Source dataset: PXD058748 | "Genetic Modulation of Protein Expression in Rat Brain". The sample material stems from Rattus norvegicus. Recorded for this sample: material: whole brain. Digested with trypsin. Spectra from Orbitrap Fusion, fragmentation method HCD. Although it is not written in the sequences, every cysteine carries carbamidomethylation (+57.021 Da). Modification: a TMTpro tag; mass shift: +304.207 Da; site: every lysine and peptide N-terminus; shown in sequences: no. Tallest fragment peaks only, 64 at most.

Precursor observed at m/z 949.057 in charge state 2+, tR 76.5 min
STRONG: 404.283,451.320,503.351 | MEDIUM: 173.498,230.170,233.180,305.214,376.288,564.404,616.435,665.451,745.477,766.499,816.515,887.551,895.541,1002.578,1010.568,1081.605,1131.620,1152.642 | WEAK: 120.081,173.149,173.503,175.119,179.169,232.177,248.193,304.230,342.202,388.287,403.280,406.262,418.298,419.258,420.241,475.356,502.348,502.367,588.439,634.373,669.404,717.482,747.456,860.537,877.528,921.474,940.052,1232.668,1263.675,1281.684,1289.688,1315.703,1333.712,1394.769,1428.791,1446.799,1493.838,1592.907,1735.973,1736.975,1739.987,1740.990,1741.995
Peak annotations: y1 (451.320), y2 (564.404), y3 (665.451), y4 (766.499), y5 (895.541), y6 (1010.568), y7 (1081.605), y8 (1152.642), y9 (1281.684), y10 (1394.769), y11 (1493.838), b1 (404.283), b2 (503.351), b3 (616.435), b4 (745.477), b5 (816.515), b6 (887.551), b7 (1002.578), b8 (1131.620), b9 (1232.668), b10 (1333.712), b11 (1446.799), y5-H2O (877.528), y9-H2O (1263.675), b10-H2O (1315.703), b11-H2O (1428.791), a1 (376.288), a2 (475.356), a3 (588.439), a4 (717.482), precursor-H2O++ (940.052), VLE internal (342.202), whole tag (305.214)
Matches:
- VVLEAADETTLK (confidence 0.99)
Formula: C72[13C]14H147N15[15N]4O27
Cleavages seen: 11 of 11
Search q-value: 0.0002
Source protein: peptidyl-tRNA hydrolase (Ptrhd1, D3ZBG6)
Residues: 81-92
Protein's organism: Rattus norvegicus